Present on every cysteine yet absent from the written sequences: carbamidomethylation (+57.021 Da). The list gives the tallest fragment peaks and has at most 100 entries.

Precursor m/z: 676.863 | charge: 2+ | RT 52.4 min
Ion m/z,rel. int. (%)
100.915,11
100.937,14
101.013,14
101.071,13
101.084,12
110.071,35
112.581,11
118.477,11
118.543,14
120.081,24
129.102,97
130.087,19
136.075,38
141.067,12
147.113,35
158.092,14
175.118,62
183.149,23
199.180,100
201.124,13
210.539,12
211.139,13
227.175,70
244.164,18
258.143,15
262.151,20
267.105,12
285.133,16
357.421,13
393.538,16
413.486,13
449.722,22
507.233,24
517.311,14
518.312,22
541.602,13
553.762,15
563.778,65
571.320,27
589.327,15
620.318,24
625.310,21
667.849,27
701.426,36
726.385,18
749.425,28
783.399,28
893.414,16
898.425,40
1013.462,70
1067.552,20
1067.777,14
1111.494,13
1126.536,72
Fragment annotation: 110.07 (immonium H), 158.09 (y1-NH3+), 175.12 (y1+), 199.18 (a2+), 227.18 (b2+), 262.15 (y2+), 267.11 (int HE), 449.72 (y8++), 507.23 (y9++), 563.78 (y10++), 571.32 (y5-H2O+), 589.33 (y5+), 620.32 (y11++), 667.85 (precursor-H2O++), 726.39 (y6+), 783.40 (y7+), 898.43 (y8+), 1013.46 (y9+), 1126.54 (y10+)
Top candidate: LIIDDGHEVVSR [confident, 99%]
Molecular formula: C58H97N17O20
Share of listed intensity explained: 52%
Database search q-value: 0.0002
Order taken from the database: E8-V10

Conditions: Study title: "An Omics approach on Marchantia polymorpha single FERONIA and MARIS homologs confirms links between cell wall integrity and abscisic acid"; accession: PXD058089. The sample comes from Marchantia polymorpha. Recorded for this sample: run type: fraction series; material: thallus with rhizoids; pooled conditions: Tak-1, Tak-2, Mpfer-1, Mpmri-1; extract: strong cation exchange fractionation; fraction: SCX fraction 8. The digesting enzyme was trypsin. Instrument: Q Exactive Plus, HCD.